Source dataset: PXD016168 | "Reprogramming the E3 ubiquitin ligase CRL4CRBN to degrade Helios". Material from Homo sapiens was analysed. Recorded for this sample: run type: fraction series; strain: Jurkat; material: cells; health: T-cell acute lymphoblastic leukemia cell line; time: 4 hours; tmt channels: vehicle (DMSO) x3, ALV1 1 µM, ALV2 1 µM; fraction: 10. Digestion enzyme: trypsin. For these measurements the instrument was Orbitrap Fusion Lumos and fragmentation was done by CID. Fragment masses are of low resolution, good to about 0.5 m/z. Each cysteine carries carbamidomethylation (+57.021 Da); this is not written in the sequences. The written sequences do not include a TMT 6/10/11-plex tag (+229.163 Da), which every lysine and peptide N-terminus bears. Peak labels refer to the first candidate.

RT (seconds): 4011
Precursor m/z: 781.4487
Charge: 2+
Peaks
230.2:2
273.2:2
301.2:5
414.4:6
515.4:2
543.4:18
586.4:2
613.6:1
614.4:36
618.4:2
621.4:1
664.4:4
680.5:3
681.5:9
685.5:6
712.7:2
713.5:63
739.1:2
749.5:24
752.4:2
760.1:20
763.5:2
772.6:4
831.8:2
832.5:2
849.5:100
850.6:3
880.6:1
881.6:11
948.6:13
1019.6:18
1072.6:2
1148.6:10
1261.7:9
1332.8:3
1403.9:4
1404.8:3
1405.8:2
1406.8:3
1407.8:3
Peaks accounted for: 681.5 -> y7 | 752.4 -> y8 +A | 849.5 -> y9 +P | 948.6 -> y10 +V | 1019.6 -> y11 +A | 1148.6 -> y12 +E | 1261.7 -> y13 +L | 301.2 -> b1 +A | 414.4 -> b2 +L | 543.4 -> b3 +E | 614.4 -> b4 +A | 713.5 -> b5 +V | 881.6 -> b7 +PA | 664.4 -> y7-17 | 832.5 -> y9-17 | 273.2 -> a1 | 515.4 -> a3 | 586.4 -> a4 | 685.5 -> a5 | 772.6 -> prec-18^2+ | 850.6 -> y9 M+1
Leading candidate: ALEAVPAPPASGPR, probability 0.99
Mods: only the fixed ones | Molecular formula: C67[13C]4H117N18[15N]O20 | Calculated monoisotopic mass: 1560.8827 Da | Error: +0.1 ppm | Explained intensity: 80% | Bonds covered: 7 of 13 | Species: Homo sapiens